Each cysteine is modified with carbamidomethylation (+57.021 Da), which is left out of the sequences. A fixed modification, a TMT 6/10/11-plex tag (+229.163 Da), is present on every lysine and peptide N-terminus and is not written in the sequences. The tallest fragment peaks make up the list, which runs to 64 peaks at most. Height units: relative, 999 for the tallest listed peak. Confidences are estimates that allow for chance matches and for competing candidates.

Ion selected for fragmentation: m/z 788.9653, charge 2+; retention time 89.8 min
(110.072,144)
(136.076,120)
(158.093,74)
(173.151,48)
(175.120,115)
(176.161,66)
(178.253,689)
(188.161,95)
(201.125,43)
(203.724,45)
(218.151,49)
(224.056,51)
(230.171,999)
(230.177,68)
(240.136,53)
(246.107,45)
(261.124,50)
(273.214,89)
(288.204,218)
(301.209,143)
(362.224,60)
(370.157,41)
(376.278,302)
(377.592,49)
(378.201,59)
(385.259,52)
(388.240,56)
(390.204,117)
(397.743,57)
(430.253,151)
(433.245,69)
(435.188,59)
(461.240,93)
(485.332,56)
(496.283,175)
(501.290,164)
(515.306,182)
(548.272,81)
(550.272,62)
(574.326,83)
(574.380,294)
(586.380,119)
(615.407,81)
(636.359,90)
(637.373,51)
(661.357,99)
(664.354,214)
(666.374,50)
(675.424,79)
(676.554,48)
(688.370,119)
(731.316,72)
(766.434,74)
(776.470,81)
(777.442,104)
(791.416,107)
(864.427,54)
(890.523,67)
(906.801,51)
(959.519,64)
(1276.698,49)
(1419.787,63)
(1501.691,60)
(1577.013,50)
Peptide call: CALNLTGIEK (90%)
Explained intensity: 27%
Cleavages seen: 8 of 9
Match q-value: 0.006
Organism: Desulfitobacterium hafniense
Observed mass: 1575.916 Da
Order not shown by the fragments: I8-E9
Annotation:
230.171  intact tag
376.278  y1
390.204  b1
433.245  a2
461.240  b2
574.326  b3
675.424  y4
688.370  b4
776.470  y5
959.519  b7

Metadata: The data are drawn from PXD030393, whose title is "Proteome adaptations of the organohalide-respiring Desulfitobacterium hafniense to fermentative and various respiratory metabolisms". The sample was prepared from Desulfitobacterium hafniense DCB-2. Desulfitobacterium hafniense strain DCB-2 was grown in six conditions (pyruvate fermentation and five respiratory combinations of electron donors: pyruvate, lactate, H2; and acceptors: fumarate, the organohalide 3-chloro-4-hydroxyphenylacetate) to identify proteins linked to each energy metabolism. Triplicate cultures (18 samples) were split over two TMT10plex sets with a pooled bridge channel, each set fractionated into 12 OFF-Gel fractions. Experimental condition: strain: DCB-2; material: cells; extract: OFF-Gel peptide fraction; fraction: 07. Digestion was done with trypsin. Precursors were fragmented using HCD; instrument: Orbitrap Fusion Lumos.